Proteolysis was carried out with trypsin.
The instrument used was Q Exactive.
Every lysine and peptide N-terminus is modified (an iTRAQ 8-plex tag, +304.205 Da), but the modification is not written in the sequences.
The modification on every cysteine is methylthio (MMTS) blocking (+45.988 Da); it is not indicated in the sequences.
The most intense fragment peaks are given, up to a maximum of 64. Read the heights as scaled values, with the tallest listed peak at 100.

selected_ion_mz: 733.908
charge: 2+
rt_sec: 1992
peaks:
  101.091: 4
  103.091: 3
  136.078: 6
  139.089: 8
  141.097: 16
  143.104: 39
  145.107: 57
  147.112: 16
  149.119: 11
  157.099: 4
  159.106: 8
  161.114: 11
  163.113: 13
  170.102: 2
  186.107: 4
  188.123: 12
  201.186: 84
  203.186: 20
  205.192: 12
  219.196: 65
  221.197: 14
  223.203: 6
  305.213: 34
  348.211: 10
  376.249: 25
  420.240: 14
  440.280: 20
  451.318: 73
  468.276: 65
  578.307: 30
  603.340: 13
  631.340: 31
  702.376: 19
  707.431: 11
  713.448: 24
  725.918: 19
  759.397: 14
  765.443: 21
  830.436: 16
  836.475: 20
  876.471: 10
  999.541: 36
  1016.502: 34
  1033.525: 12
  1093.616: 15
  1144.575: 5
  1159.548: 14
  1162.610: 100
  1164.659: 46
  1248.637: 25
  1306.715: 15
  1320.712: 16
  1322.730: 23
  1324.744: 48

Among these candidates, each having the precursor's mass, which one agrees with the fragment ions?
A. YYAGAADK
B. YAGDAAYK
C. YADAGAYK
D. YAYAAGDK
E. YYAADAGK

Candidate A, YYAGAADK. b and y ion matches: 10 for A, 4 for B, 4 for C, 6 for D and 8 for E.

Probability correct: 0.99
Fragment assignments:
mz,ion
451.318,y1
765.443,y5
836.475,y6
999.541,y7
468.276,b1
631.340,b2
702.376,b3
759.397,b4
830.436,b5
1016.502,b7
440.280,a1
603.340,a2
305.213,intact tag